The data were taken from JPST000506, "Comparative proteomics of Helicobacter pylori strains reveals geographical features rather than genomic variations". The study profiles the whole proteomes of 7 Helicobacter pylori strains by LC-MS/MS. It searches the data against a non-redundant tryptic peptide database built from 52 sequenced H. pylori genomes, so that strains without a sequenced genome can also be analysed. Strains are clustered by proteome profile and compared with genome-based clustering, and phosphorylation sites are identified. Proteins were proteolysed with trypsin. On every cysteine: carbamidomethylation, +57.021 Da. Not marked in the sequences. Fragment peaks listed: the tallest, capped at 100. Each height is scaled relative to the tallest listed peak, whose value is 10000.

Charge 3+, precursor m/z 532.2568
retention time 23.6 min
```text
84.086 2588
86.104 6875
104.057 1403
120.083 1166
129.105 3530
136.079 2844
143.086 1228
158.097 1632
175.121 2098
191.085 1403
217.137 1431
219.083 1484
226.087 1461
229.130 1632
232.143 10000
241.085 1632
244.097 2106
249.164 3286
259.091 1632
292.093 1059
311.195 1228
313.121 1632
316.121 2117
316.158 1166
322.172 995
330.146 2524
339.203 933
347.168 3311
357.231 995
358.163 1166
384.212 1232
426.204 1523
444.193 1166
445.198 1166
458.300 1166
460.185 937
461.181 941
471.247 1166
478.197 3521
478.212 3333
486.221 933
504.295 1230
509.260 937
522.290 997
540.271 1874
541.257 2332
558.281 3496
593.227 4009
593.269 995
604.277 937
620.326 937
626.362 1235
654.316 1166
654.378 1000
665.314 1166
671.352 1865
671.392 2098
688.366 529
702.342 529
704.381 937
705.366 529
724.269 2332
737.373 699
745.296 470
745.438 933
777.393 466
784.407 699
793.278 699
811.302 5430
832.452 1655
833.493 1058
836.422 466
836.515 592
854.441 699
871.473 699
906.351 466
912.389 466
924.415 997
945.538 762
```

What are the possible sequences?
KVENSLISMDMN(+0.98)GR (0.99)

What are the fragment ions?
- y1-17, 158.097
- y1, 175.121
- y2, 232.143
- y3-17, 330.146
- b3-18, 339.203
- y3, 347.168
- b7-17^2, 384.212
- y4-17, 461.181
- b4, 471.247
- y4, 478.212
- b5-18, 540.271
- b5-17, 541.257
- b5, 558.281
- y5, 593.227
- b6, 671.392
- y6, 724.269
- y7-18, 793.278
- y7, 811.302
- b8-17, 854.441
- b8, 871.473
- y8-18, 906.351
- y8, 924.415

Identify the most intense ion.
The signal at m/z 232.143 corresponds to y2, namely the last 2 residues (GR), charge 1+.